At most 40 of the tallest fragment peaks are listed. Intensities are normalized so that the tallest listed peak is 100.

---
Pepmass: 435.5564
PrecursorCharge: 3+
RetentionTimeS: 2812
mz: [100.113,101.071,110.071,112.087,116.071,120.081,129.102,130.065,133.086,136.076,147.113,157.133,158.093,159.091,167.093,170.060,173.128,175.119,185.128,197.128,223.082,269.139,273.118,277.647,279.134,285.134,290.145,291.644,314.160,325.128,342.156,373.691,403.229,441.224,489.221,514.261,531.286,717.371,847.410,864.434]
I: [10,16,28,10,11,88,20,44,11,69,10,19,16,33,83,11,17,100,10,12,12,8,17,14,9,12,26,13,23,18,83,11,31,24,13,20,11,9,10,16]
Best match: (+57.02)-VFHFWQIDR
Confidence: 45%
Other candidates: VFH(+57.02)FWQIDR (30%)
Neutral mass: 1303.647 Da
Peak assignments for the leading candidate: y1 175.119, immonium F 120.081, immonium W 159.091, y3 403.229, immonium H 110.071, y2 290.145, b3 441.224, y4-NH3 514.261, a1 129.102, y2-NH3 273.118, y1-NH3 158.093, immonium Q 101.071, y6 864.434, FH internal 285.134, y4 531.286, y6-NH3 847.410, immonium R-NH3 112.087, y5 717.371

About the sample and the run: The digest was prepared with trypsin. The fragments were produced by HCD.